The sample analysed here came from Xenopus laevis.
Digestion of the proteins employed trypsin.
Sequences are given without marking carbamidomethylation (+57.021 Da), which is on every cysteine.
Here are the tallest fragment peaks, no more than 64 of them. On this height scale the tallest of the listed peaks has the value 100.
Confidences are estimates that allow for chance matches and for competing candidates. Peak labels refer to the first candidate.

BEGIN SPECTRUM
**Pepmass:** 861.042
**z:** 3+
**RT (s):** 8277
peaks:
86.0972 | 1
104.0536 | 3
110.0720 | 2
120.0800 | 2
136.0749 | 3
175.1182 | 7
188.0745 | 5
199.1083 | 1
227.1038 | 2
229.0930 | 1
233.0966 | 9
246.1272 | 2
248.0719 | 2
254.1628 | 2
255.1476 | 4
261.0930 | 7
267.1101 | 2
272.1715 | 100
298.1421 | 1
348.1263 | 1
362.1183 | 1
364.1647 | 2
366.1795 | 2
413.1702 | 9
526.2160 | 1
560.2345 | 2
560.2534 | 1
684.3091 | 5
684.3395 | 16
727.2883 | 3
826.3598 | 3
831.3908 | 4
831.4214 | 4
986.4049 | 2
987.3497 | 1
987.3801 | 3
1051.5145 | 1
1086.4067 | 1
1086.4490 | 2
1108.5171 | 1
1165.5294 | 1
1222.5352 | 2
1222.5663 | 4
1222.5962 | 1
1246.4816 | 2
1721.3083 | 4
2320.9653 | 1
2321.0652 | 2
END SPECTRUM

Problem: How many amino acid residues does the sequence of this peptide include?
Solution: It has 23 residues.

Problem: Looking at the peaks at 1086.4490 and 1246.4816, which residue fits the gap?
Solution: The spacing comes out at 160.0326. That corresponds to cysteine (C) with carbamidomethylation, residue mass 160.0306.

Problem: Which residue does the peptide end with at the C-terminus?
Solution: Arginine (R)

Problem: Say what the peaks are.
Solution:
86.0972: immonium L/I
104.0536: immonium M
110.0720: immonium H
120.0800: immonium F
136.0749: immonium Y
175.1182: y_1
199.1083: int PE-CO
227.1038: int PE
229.0930: int GGGG
233.0966: a_2
248.0719: int SC
254.1628: y_2-H2O
255.1476: y_2-NH3
261.0930: b_2
267.1101: int EH
272.1715: y_2
298.1421: int PEA
348.1263: b_3
362.1183: int SCN
366.1795: int VEH
413.1702: int PEAD
526.2160: int EHVC
684.3395: y_6
831.3908: y_7
987.3801: b_8
1051.5145: y_9
1086.4490: b_9
1108.5171: y_10
1165.5294: y_11
1222.5352: y_12
1246.4816: b_10
2320.9653: y_21

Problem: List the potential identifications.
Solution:
- MESCNVEHVCIGGGGYFPEADPR - 0.99